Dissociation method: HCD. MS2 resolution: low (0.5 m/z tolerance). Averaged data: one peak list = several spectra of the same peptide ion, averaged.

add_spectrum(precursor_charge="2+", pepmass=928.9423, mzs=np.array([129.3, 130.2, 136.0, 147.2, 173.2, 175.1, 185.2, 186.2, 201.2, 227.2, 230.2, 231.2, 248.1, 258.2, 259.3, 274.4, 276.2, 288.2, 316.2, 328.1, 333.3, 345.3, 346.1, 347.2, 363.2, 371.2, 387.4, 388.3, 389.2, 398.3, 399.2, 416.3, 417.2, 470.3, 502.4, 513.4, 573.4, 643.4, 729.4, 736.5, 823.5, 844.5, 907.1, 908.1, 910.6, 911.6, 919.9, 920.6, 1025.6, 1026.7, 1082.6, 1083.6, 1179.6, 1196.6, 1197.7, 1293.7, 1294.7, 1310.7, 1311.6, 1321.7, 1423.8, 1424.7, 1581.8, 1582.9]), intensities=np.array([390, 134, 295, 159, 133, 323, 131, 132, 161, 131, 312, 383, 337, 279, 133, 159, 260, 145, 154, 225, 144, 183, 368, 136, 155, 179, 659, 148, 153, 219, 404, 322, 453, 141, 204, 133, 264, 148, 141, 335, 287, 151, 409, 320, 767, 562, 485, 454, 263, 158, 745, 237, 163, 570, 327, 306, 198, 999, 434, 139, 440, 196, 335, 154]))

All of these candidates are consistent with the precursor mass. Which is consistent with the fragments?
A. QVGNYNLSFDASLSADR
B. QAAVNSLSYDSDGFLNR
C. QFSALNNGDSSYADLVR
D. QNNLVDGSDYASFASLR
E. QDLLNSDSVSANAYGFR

Candidate C: QFSALNNGDSSYADLVR. Count of matched b and y ions: 4 for A, 2 for B, 17 for C, 3 for D and 2 for E.

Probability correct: 99%
Identified fragments:
| m/z | ion |
|---|---|
| 175.1 | y1 |
| 248.1 | a2 |
| 258.2 | b2-H2O |
| 274.4 | y2 |
| 276.2 | b2 |
| 345.3 | b3-H2O |
| 346.1 | b3-NH3 |
| 363.2 | b3 |
| 387.4 | y3 |
| 388.3 | y3 iso1 |
| 416.3 | b4-H2O |
| 417.2 | b4-NH3 |
| 502.4 | y4 |
| 513.4 | y9++ |
| 573.4 | y5 |
| 643.4 | b6-H2O |
| 736.5 | y6 |
| 823.5 | y7 |
| 910.6 | y8 |
| 911.6 | y8 iso1 |
| 919.9 | prec-H2O++ |
| 1025.6 | y9 |
| 1026.7 | y9 iso1 |
| 1082.6 | y10 |
| 1083.6 | y10 iso1 |
| 1179.6 | y11-NH3 |
| 1196.6 | y11 |
| 1197.7 | y11 iso1 |
| 1293.7 | y12-NH3 |
| 1294.7 | y12-NH3 iso1 |
| 1310.7 | y12 |
| 1311.6 | y12 iso1 |
| 1423.8 | y13 |
| 1424.7 | y13 iso1 |
| 1581.8 | y15 |
| 1582.9 | y15 iso1 |